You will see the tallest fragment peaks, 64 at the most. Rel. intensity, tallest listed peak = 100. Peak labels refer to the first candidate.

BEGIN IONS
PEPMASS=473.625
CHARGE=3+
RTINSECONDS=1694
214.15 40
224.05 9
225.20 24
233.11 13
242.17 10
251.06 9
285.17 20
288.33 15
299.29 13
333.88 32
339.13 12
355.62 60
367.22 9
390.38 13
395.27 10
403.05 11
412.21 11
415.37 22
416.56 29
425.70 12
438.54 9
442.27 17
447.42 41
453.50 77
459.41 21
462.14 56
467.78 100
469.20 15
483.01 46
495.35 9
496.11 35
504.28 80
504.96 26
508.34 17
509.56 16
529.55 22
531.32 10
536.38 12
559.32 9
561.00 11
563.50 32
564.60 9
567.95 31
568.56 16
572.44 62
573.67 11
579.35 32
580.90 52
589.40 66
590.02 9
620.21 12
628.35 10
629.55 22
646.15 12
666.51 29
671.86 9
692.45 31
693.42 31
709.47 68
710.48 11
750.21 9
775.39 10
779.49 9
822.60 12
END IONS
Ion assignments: y2 = 288.33, y3 = 459.41, y4 = 572.44, y5 = 709.47, y6 = 822.60, y7^2 = 447.42, y8^2 = 504.28, y9^2 = 561.00, y10^2 = 589.40, y11^2 = 646.15, b2 = 242.17, b4 = 412.21, b7^2 = 355.62, y3-NH3 = 442.27, b2-H2O = 224.05, b4-NH3 = 395.27, b5-H2O = 508.34, a2 = 214.15, b6^2 or b3 = 299.29, parent-H2O^3 = 467.78
Proposed sequence: QLGINALHIK(+43.01)LR
Probability correct: 0.90
Competing matches: n/a
Formula: C63H111N21O16
Calculated mass: 1417.8518 Da
Matched intensity: 42%
Bonds covered: 10 of 11
Organism: Caenorhabditis elegans
Observed mass: 1417.853 Da
Residues the ladder does not order: L11-R12

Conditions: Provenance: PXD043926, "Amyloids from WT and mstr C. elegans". The sample was prepared from Caenorhabditis elegans. Proteins were proteolysed with trypsin. Instrument = Orbitrap Fusion Lumos; fragmentation = HCD. Expect fragment mass errors of up to 0.5 m/z.